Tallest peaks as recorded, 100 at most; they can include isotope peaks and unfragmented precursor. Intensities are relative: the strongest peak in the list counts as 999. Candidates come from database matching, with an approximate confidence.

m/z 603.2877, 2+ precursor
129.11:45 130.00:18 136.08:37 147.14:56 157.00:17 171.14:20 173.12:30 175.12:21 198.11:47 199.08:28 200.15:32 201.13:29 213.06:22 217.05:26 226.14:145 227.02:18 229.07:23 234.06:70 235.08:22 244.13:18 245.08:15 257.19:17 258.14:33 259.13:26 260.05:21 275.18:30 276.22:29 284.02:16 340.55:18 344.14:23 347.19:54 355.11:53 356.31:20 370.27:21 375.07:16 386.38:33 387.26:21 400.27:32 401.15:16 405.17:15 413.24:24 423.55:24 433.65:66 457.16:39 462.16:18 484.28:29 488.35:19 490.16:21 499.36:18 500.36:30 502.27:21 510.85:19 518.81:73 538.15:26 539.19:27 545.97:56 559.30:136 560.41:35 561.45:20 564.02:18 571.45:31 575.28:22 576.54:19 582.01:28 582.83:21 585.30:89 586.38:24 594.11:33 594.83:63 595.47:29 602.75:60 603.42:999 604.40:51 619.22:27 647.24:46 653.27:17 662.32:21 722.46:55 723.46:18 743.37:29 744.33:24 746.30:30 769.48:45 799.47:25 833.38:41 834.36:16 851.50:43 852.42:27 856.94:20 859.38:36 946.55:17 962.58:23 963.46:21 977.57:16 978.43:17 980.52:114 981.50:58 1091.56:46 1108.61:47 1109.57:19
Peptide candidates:
* PQEEYPDLSK - 0.99
Mods: none | Elemental formula: C53H80N12O20 | Theoretical neutral mass: 1204.5612 Da | Precursor error: -0.3 ppm | Backbone bonds with an ion: 9 of 9 | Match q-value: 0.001 | Residues whose order the peaks leave open: none
Peak assignments: 226.14: b2; 559.30: y5; 980.52: y8; 234.06: y2; 981.50: y8 13C; 147.14: y1; 722.46: y6; 347.19: y3; 355.11: b3; 198.11: a2; 1108.61: y9; 647.24: b5; 129.11: y1-H2O; 851.50: y7; 136.08: immonium Y; 859.38: b7; 560.41: y5 13C; 484.28: b4; 852.42: y7 13C; 1109.57: y9 13C; 723.46: y6 13C; 462.16: y4

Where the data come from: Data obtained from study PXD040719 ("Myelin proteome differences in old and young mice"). Taxon: Mus musculus. Sample details: strain: C57BL/6J; material: sciatic nerve myelin fraction (pooled nerves); extract: myelin isolated by sucrose gradient ultracentrifugation. For digestion, trypsin was used. These are HCD spectra acquired on Orbitrap Fusion Lumos. MS2 resolution: low (0.5 m/z tolerance).